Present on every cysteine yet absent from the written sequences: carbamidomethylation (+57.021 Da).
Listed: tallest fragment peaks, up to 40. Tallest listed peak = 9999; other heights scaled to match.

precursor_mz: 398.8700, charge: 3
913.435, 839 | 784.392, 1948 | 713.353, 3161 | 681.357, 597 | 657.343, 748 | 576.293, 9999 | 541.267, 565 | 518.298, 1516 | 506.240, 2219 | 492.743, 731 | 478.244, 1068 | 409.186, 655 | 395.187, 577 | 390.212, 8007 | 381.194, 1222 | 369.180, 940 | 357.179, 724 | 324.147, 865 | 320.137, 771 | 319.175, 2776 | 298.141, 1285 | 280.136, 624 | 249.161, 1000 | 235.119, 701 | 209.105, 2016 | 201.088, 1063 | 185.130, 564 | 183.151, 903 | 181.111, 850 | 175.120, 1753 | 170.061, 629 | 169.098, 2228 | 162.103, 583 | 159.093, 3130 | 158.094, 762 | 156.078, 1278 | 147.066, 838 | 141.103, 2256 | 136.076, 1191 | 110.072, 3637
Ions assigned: 110.072 [imm. H] | 141.103 [PA-28 internal] | 158.094 [y1-17] | 159.093 [imm. W] | 169.098 [PA internal] | 175.120 [y1] | 181.111 [AH-28 internal] | 183.151 [a2] | 201.088 [AQ[+0.9840] internal] | 209.105 [AH internal] | 280.136 [y5-17^2] | 298.141 [PAQ[+0.9840] internal] | 319.175 [y3] | 324.147 [HW internal] | 357.179 [y6^2] | 369.180 [PAQ[+0.9840]A internal] | 390.212 [y4] | 395.187 [AHW internal] | 409.186 [AQ[+0.9840]AH internal] | 492.743 [y9^2] | 506.240 [PAQ[+0.9840]AH internal] | 541.267 [y10^2] | 576.293 [y5] | 713.353 [y6] | 784.392 [y7] | 913.435 [y8]
ID: LPAQ[+0.9840]AHWASGR
Confidence: 90%
Mods: deamidation on Q4; Molecular formula: C53H79N17O15; Monoisotopic mass: 1193.5942 Da; Share of listed intensity explained: 81%; Bond coverage: 9 of 10; Source protein: Arf-GAP with SH3 domain, ANK repeat and PH domain-containing protein 3 (ASAP3, Q8TDY4); Protein positions: 715-725

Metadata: The sample analysed here came from Homo sapiens. Protein digestion was performed with trypsin. Peptide fragmentation: HCD.